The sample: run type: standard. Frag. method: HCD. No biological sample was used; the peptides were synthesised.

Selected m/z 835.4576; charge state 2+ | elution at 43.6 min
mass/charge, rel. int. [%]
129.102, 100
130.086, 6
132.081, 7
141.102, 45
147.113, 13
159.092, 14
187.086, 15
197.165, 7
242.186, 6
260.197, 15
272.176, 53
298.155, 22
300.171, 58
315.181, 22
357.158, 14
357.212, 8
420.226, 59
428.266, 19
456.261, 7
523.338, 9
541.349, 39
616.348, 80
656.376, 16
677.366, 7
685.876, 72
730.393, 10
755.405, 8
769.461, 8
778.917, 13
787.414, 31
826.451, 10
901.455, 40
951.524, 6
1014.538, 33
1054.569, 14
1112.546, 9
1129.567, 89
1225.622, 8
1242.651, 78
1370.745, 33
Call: LWKIDLNGNPVC[Carbamidomethyl]LK (prob. 99%)
Theoretical neutral mass: 1668.9021 Da
Error: -0.9 ppm
Explained intensity: 89%
Backbone bonds with an ion: 12 of 13
Precursor neutral mass: 1668.901 Da
Identified fragments:
129.10 y1-18
1129.57 y10
616.35 y5
1242.65 y11
685.88 y12^2
420.23 y3
300.17 b2
272.18 a2
901.46 y8
541.35 b4
1014.54 y9
1370.75 y12
787.41 y7
315.18 internal-WK
428.27 b3
656.38 b5
260.20 y2
357.16 internal-PVC[Carbamidomethyl]
159.09 Imm-W
1054.57 b9
778.92 y13^2
147.11 y1
826.45 prec-18^2
730.39 y6
523.34 b4-18
1112.55 y10-17
1225.62 y11-17
357.21 internal-KID
769.46 b6
677.37 y12-17^2
242.19 y2-18
130.09 y1-17